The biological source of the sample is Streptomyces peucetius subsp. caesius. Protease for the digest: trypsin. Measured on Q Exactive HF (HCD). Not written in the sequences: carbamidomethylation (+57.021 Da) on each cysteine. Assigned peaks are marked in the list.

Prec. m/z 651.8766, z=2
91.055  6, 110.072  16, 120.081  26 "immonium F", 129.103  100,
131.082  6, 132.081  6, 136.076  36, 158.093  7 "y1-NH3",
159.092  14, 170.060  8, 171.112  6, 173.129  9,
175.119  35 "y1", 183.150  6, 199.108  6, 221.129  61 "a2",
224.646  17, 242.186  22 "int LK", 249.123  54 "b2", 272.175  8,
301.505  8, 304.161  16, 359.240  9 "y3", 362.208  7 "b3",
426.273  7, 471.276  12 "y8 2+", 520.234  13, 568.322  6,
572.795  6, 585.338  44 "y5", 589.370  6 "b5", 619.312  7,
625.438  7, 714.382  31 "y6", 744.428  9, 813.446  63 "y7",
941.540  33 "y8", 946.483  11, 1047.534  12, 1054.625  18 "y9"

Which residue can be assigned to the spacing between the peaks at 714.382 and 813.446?
Gap 99.064: valine (V), residue mass 99.068.

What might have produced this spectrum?
TFLKVEPEALR
ID confidence: 99%

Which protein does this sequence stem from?
Fumarate hydratase class I (OGH68_23660, A0ABY6IAZ1), residues 36 to 46.

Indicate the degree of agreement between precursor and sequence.
Computed m/z 651.8744, giving +3.3 ppm error.

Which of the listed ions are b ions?
b2, b3 and b5.

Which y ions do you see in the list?
y1, y3, y5, y6, y7, y8 and y9.